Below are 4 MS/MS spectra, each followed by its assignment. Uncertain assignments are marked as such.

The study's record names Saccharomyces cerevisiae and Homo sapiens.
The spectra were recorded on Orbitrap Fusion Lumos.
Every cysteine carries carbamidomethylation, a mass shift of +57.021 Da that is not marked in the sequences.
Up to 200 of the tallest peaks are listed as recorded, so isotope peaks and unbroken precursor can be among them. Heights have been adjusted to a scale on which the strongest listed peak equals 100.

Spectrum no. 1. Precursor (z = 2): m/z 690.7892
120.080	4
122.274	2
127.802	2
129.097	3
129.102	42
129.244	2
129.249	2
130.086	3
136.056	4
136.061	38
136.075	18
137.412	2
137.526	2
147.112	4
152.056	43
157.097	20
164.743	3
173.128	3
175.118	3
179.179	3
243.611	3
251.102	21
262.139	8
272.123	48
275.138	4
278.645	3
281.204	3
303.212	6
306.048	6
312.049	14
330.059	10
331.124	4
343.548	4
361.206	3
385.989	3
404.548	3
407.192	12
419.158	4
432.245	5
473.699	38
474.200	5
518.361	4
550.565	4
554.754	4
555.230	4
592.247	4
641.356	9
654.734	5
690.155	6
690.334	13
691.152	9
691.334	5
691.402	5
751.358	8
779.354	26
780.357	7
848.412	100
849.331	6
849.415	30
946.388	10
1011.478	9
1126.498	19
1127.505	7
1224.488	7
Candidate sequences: {"GVDYPS[Phospho]SYAVDK": "65%", "GVDYPSS[Phospho]YAVDK": "30%"}
These differ only in where the modification sits.
Measured neutral mass: 1379.564 Da
Peak assignments for the first candidate:
ion	m/z
a2	129.102
y1-NH3	130.086
imm Y	136.075
y1	147.112
b2	157.097
internal SY	251.102
y2	262.139
b3	272.123
y3	361.206
y4	432.245
y8 2+	473.699
y8 2+ M+1	474.200
y9 2+	555.230
y7-H3PO4	751.358
y8-H3PO4	848.412
y7	849.331
y8-H3PO4 M+1	849.415
y8	946.388
y9-H3PO4	1011.478
y10-H3PO4	1126.498
y10-H3PO4 M+1	1127.505
y10	1224.488

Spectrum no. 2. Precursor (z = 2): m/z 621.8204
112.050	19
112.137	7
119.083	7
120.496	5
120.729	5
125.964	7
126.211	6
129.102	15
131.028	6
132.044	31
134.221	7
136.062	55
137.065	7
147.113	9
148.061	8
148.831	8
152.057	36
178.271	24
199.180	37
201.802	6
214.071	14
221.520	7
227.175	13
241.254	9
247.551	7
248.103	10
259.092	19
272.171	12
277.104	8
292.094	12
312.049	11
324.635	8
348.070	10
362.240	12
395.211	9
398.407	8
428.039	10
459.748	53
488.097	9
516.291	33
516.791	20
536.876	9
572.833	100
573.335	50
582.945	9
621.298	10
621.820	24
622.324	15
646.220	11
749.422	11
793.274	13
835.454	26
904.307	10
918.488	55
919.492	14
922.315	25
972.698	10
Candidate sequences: {"ILT[Phospho]SDATVSKK": "90%", "ILTS[Phospho]DATVSKK": "10%"}
These differ only in where the modification sits.
Molecular formula: C50H92N13O21P
Cleavages seen: 4 of 10
Measured neutral mass: 1241.626 Da
Stretches of unproven order: S4-V8, S9-K10
Peak assignments for the first candidate:
ion	m/z
y1-H2O	129.102
y1	147.113
a2	199.180
b2	227.175
y3	362.240
y9-H3PO4 2+	459.748
y10-H3PO4 2+	516.291
y10-H3PO4 2+ M+1	516.791
parent-H3PO4 2+	572.833
parent-H3PO4 2+ M+1	573.335
parent 2+	621.820
parent 2+ M+1	622.324
y8	835.454
y9-H3PO4	918.488
y9-H3PO4 M+1	919.492

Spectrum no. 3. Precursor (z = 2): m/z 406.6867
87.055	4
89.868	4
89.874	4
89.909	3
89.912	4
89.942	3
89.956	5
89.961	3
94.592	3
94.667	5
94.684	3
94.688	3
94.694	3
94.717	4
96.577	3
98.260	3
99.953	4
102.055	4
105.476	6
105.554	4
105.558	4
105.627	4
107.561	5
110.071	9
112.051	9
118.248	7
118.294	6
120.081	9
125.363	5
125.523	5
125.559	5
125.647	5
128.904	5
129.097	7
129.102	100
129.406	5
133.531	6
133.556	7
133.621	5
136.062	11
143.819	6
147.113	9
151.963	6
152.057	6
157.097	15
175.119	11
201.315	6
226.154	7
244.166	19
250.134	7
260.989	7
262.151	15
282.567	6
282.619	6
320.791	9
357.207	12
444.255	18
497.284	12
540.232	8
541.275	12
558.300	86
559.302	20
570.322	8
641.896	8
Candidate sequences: {"GVNS[Phospho]LSR": "98%"}
Molecular formula: C29H54N11O14P
Cleavages seen: 3 of 6
Measured neutral mass: 811.359 Da
Stretches of unproven order: G1-V2, N3-L5
Peak assignments:
ion	m/z
imm N	87.055
a2	129.102
b2	157.097
y1	175.119
y2	262.151
y4-H3PO4	444.255
y5-H3PO4	558.300
y5-H3PO4 M+1	559.302

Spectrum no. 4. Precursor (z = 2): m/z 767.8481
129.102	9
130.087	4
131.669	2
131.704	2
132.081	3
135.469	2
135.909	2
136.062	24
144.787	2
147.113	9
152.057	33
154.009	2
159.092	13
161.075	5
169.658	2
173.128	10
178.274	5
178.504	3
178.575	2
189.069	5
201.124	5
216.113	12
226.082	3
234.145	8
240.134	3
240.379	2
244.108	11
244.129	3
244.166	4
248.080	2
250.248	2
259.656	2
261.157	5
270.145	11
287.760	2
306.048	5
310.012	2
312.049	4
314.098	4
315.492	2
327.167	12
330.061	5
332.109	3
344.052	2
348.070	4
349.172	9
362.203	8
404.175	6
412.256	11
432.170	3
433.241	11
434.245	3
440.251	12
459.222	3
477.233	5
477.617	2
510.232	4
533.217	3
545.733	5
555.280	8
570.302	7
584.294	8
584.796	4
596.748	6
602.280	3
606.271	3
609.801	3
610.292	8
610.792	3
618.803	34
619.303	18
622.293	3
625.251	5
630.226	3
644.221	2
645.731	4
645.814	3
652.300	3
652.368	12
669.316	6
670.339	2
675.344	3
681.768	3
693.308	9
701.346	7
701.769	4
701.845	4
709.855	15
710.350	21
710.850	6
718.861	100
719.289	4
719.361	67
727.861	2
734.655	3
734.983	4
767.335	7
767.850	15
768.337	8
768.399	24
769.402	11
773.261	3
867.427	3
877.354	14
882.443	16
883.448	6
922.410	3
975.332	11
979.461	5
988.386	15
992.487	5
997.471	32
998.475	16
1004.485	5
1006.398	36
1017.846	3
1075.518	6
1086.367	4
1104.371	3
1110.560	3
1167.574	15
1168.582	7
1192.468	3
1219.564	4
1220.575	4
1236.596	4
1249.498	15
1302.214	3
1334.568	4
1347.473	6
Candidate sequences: {"SLS[Phospho]GIDNPTHATNK": "99%"}
Molecular formula: C60H100N19O26P
Cleavages seen: 10 of 13
Measured neutral mass: 1533.682 Da
Stretches of unproven order: S1-L2, N7-T9
Peak assignments:
ion	m/z
y1-H2O	129.102
y1-NH3	130.087
y1	147.113
a2	173.128
b2	201.124
y2-NH3	244.129
y2	261.157
b3-H3PO4	270.145
b4-H3PO4	327.167
y3	362.203
y4	433.241
y4 M+1	434.245
b5-H3PO4	440.251
b6-H3PO4	555.280
y5	570.302
y11 2+	584.294
y11 2+ M+1	584.796
y12-H3PO4 2+	618.803
y12-H3PO4 2+ M+1	619.303
internal PTHATN	622.293
b13-H3PO4 2+	645.814
b7-H3PO4	669.316
y13-H3PO4 2+	675.344
parent-H3PO4 2+	718.861
parent-H3PO4 2+ M+1	719.361
parent 2+	767.850
b9-H3PO4	867.427
y8	882.443
y8 M+1	883.448
y9-H2O	979.461
y9	997.471
y9 M+1	998.475
b10-H3PO4	1004.485
b11-H3PO4	1075.518
y10	1110.560
y11	1167.574
y11 M+1	1168.582
y12-H3PO4	1236.596
y12	1334.568